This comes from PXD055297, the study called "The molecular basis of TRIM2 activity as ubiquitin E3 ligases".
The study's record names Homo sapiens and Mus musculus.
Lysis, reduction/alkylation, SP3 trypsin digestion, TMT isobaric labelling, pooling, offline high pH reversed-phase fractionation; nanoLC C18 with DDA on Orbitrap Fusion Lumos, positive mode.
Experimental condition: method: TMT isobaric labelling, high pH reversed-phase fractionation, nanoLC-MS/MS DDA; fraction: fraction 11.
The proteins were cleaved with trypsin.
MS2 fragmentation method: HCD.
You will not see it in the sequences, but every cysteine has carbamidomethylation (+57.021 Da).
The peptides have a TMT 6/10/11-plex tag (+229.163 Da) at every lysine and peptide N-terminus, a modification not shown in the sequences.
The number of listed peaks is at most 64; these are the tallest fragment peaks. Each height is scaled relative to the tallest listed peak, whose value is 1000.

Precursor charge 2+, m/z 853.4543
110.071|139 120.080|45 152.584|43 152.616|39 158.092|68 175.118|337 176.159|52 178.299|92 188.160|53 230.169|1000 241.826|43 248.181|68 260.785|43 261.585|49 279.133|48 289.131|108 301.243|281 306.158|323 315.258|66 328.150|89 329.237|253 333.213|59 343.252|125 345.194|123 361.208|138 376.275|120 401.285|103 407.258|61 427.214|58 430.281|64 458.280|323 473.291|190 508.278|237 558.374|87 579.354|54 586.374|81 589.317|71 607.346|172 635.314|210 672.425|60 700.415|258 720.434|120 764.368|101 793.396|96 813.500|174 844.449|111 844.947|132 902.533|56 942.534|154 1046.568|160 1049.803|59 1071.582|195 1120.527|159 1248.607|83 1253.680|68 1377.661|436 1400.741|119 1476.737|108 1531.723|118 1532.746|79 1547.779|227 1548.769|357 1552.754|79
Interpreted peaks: [(175.118, "y1 +R"), (306.158, "y2 +M"), (635.314, "y5 +LSE"), (1120.527, "y9"), (1377.661, "y12 +GSL"), (329.237, "b1 +V"), (473.291, "b3 +GS"), (586.374, "b4 +L"), (700.415, "b5 +N"), (813.500, "b6 +L"), (942.534, "b7 +E"), (1071.582, "b8 +E"), (1400.741, "b11 +LSE"), (158.092, "y1-NH3"), (289.131, "y2-NH3"), (1253.680, "b10-H2O"), (301.243, "a1"), (558.374, "a4"), (672.425, "a5"), (844.449, "prec-H2O^2"), (230.169, "whole tag"), (844.947, "prec-H2O^2+i")]
Matches:
  VGSLNLEELSEMR (almost certain, 99%)
Mods: only the fixed ones; Elemental formula: C69[13C]4H125N18[15N]O25S; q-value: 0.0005